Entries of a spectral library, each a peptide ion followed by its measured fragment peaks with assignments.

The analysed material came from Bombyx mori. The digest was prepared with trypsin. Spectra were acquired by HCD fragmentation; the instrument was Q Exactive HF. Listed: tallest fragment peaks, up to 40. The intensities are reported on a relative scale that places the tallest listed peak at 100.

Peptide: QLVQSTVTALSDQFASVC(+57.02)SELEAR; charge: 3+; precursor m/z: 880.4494
120.081 (50)[immonium F] 129.103 (14) 136.076 (20) 175.119 (20)[y1] 203.067 (10)[internal SD] 214.156 (12)[a2] 228.135 (7)[internal VQ] 242.151 (14)[b2] 244.094 (10)[internal DQ] 246.157 (28)[y2]
331.126 (16)[internal SDQ] 341.219 (14)[b3] 375.199 (17)[y3] 420.236 (9) 455.754 (19) 469.279 (7)[b4] 488.283 (15)[y4] 521.303 (13) 617.331 (8)[y5] 704.359 (30)[y6]
738.417 (11)[b7-H2O] 756.428 (13)[b7] 759.896 (24) 795.415 (9) 839.465 (10)[b8-H2O] 857.478 (8)[b8] 864.390 (100)[y7] 892.494 (8) 910.502 (17)[b9-H2O] 928.513 (19)[b9]
963.459 (38)[y8] 1023.588 (9)[b10-H2O] 1041.599 (23)[b10] 1050.491 (92)[y9] 1121.529 (82)[y10] 1268.597 (36)[y11] 1371.717 (7)[b13] 1396.653 (7)[y12] 1511.682 (7)[y13] 1598.714 (10)[y14]
Certainty: firm, 98%

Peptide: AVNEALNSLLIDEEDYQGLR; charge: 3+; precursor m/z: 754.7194
120.081 (56) 129.103 (31) 136.076 (65)[immonium Y] 143.118 (47)[a2] 147.113 (13) 171.113 (20)[b2] 173.129 (16)[internal SL-CO] 175.120 (41)[y1] 199.181 (11) 201.124 (25)[internal SL]
217.083 (12)[internal DE-CO] 229.119 (13)[internal ID] 244.094 (16)[internal NE] 245.078 (19)[internal DE] 315.131 (15)[internal NEA] 345.226 (32)[y3] 414.200 (9)[b4] 473.285 (18)[y4] 485.237 (15)[b5] 598.322 (12)[b6]
636.349 (37)[y5] 638.376 (9) 751.378 (41)[y6] 781.383 (11)[b8-H2O] 782.377 (9)[b8-NH3] 799.397 (19)[b8] 866.496 (10) 880.419 (41)[y7] 894.473 (13)[b9-H2O] 895.463 (13)[b9-NH3]
912.483 (17)[b9] 1008.547 (11)[b10-NH3] 1009.456 (36)[y8] 1025.569 (22)[b10] 1106.474 (9)[y9-H2O] 1109.613 (9) 1112.563 (9) 1124.490 (100)[y9] 1237.573 (45)[y10] 1350.659 (18)[y11]
Certainty: firm, 99%

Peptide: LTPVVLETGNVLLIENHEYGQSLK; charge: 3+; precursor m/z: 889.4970
120.081 (27) 129.103 (20)[y1-H2O] 136.076 (37)[immonium Y] 141.103 (7) 142.123 (8) 143.118 (18) 147.113 (12)[y1] 169.098 (10) 169.134 (65) 175.120 (11)
185.166 (8)[internal VL-CO] 187.145 (16)[a2] 197.129 (63)[b2-H2O] 213.161 (8)[internal VL] 215.140 (28)[b2] 243.135 (22)[internal LE] 289.163 (8) 296.198 (34)[internal PVV] 372.177 (8) 409.283 (8)[internal PVVL]
510.331 (10)[b5] 678.360 (9) 695.376 (8)[y6] 818.112 (100)[y22^3] 854.081 (14) 893.451 (13) 907.481 (12)[y16^2] 958.005 (16)[y17^2] 1022.515 (27) 1075.518 (9)[y9]
1079.068 (27)[y19^2] 1128.604 (21)[y20^2] 1150.554 (10) 1204.564 (17)[y10] 1207.575 (30) 1226.666 (13)[y22^2] 1317.649 (14)[y11] 1336.616 (11) 1430.734 (12)[y12] 1543.818 (9)[y13]
Certainty: firm, 99%